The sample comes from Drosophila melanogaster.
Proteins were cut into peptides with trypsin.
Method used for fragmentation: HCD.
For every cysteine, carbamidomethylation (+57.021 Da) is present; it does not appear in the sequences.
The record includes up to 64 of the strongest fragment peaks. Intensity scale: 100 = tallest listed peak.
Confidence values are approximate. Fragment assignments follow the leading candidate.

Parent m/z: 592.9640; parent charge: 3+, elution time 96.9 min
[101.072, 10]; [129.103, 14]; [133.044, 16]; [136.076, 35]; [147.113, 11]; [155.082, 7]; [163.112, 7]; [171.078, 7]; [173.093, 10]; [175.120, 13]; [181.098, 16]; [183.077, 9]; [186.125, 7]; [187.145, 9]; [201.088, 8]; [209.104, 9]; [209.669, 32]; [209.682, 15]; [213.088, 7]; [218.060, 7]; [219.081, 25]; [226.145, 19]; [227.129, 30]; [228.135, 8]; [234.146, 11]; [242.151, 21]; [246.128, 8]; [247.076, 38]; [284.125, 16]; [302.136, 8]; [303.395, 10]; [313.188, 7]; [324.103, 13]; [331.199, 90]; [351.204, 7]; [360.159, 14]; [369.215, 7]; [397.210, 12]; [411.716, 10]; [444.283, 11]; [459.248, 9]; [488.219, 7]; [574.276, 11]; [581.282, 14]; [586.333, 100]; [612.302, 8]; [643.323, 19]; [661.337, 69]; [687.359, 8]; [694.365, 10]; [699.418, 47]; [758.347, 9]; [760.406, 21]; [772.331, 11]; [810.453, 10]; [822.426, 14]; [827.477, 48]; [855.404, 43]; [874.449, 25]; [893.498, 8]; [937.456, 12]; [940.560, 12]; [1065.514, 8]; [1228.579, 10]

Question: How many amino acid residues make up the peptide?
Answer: Its length is 17 residues.

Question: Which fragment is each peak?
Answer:
- 147.113: y1 +K
- 234.146: y2 +S
- 331.199: y3 +P
- 444.283: y4 +I
- 661.337: y6 +GC
- 760.406: y7 +V
- 874.449: y8 +N
- 201.088: b2 +EA
- 302.136: b3 +T
- 129.103: y1-H2O
- 313.188: y3-H2O
- 643.323: y6-H2O
- 183.077: b2-H2O
- 284.125: b3-H2O
- 397.210: b4-H2O
- 612.302: b7-H2O
- 772.331: b8-H2O
- 173.093: a2
- 228.135: int(LGG)
- 133.044: imm C(cam)

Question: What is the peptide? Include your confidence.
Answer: EATLGGTCLNVGCIPSK
P(correct): 0.99

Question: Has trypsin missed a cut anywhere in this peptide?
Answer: None were missed.